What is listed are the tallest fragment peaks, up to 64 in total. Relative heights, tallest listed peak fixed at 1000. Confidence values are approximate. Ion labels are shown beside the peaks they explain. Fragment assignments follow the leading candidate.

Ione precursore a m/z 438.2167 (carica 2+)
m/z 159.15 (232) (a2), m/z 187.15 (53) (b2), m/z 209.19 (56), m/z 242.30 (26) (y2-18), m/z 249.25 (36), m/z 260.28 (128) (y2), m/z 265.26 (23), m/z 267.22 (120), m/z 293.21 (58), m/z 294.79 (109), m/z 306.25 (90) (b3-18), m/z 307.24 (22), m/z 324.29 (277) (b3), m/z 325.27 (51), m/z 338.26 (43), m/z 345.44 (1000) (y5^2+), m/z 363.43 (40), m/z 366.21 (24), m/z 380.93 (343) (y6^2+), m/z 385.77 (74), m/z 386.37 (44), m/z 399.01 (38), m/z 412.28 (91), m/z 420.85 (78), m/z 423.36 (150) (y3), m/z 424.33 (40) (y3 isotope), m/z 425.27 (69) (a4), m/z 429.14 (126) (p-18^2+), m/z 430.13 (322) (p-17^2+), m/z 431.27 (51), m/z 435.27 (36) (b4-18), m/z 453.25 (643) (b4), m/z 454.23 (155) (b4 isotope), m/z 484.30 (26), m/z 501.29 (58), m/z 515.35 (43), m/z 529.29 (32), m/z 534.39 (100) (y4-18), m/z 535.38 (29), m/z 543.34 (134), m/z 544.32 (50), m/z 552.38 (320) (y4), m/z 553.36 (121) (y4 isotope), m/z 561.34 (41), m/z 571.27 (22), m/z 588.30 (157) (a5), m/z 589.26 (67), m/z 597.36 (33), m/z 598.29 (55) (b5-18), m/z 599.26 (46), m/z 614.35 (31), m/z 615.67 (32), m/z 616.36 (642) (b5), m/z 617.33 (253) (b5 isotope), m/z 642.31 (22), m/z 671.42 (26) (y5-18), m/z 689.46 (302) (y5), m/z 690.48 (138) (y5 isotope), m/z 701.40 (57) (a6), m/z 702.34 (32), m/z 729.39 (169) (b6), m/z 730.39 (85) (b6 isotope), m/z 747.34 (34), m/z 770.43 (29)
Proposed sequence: DAHEYLK
Conf.: 0.99
Lower-ranked matches: none in contention
PTMs: none; Chemical formula: C39H58N10O13; Monoisotopic mass: 874.4185 Da; Precursor error: +0.4 ppm; Share of listed intensity explained: 78%; Cleavages seen: 6 of 6; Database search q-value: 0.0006

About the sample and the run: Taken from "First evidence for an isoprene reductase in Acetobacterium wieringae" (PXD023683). Recorded for this sample: organism: enrichment culture (Acetobacterium wieringae and Comamonas sp.); material: cells; medium: H2/bicarbonate minimal medium; treatment: isoprene; time: 10 days. The enzyme used for digestion was trypsin. How were the spectra acquired? On Orbitrap Fusion Lumos, using HCD. The fragment scans are low resolution (about ±0.5 m/z).